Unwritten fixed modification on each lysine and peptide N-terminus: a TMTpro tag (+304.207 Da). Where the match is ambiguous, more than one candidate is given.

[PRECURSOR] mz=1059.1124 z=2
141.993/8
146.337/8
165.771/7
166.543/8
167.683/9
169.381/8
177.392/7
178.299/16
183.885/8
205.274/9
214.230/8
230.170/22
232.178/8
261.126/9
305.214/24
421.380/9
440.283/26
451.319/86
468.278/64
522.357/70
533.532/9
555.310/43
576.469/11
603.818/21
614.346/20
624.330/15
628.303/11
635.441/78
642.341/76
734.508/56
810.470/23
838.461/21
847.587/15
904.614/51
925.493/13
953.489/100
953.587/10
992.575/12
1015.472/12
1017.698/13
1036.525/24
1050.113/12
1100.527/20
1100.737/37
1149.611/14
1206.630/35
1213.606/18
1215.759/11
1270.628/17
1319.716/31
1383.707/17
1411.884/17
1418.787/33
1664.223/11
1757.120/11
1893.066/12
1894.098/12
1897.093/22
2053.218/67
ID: YSSPVDM[Oxidation]LGIVLAK
Estimated probability: 0.99
Modifications: oxidation on M7 | Elemental formula: C84[13C]14H163N17[15N]4O27S | Calculated mass: 2116.2099 Da | Error: +0.2 ppm | Taxon: Mus musculus | Stretches of unproven order: P4-V5
Peak identities: 261.126: internal M[Oxidation]L, 305.214: intact tag, 440.283: a1, 451.319: y1, 468.278: b1, 522.357: y2, 555.310: b2, 614.346: a3, 624.330: b3-H2O, 635.441: y3, 642.341: b3, 734.508: y4, 810.470: a5, 838.461: b5, 847.587: y5, 904.614: y6, 925.493: a6, 953.489: b6, 1017.698: y7, 1036.525: b7-CH4SO, 1050.113: precursor-H2O++, 1100.527: b7, 1100.737: y8-CH4SO, 1149.611: b8-CH4SO, 1206.630: b9-CH4SO, 1213.606: b8, 1215.759: y9-CH4SO, 1270.628: b9, 1319.716: b10-CH4SO, 1383.707: b10, 1411.884: y11-CH4SO, 1418.787: b11-CH4SO

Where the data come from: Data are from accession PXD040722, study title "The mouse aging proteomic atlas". Species sampled: Mus musculus. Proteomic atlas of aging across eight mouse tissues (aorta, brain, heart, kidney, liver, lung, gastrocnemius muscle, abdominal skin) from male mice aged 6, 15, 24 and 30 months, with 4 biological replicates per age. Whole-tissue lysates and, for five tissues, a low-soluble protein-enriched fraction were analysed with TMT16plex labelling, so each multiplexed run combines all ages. The digestion used trypsin. Instrument | Orbitrap Fusion Lumos.